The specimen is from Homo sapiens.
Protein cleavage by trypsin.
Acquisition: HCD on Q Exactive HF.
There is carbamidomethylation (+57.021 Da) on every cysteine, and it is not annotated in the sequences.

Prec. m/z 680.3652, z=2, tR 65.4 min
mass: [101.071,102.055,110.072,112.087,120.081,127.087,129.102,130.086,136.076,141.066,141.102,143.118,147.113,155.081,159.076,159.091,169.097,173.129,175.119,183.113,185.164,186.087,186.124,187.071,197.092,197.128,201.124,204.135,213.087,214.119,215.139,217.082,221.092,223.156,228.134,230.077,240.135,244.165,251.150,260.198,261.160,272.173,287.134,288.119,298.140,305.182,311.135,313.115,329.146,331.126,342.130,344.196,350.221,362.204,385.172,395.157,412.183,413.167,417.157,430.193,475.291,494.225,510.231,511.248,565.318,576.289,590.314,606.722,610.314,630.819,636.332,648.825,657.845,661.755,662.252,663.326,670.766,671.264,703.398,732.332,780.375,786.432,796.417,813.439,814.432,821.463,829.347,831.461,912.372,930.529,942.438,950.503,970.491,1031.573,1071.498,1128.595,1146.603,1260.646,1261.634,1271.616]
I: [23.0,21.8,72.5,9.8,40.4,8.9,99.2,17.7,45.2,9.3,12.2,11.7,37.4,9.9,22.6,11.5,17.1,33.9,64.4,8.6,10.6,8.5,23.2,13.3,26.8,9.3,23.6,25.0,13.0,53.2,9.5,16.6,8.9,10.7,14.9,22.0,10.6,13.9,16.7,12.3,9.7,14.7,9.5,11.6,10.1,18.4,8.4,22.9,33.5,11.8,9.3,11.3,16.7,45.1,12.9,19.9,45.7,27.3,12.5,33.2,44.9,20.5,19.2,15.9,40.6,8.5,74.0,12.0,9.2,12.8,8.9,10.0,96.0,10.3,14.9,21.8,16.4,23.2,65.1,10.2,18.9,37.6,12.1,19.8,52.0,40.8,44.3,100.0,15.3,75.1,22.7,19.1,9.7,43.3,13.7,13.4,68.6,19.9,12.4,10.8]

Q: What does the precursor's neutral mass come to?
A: Result 1358.716 Da; calc: (m/z − 1.00728) × 2.

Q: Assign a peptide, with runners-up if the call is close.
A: VNDTVQIDLGTGK
How sure: 0.99

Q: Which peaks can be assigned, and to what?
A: 101.071 imm Q; 129.102 y_1-H2O; 130.086 y_1-NH3; 141.066 int. GT-H2O; 147.113 y_1; 159.076 int. GT; 173.129 int. TV-CO; 183.113 int. TV-H2O; 186.124 a_2; 197.092 b_2-NH3; 201.124 int. TV; 204.135 y_2; 214.119 b_2; 217.082 int. DT; 228.134 int. VQ; 230.077 int. ND; 305.182 y_3; 311.135 b_3-H2O; 313.115 int. NDT-H2O; 329.146 b_3; 331.126 int. NDT; 344.196 y_4-H2O; 362.204 y_4; 412.183 b_4-H2O; 413.167 b_4-NH3; 430.193 b_4; 475.291 y_5; 511.248 b_5-H2O; 590.314 y_6; 630.819 y_12++; 703.398 y_7; 813.439 y_8-H2O; 814.432 y_8-NH3; 831.461 y_8; 930.529 y_9; 1031.573 y_10; 1128.595 y_11-H2O; 1146.603 y_11; 1260.646 y_12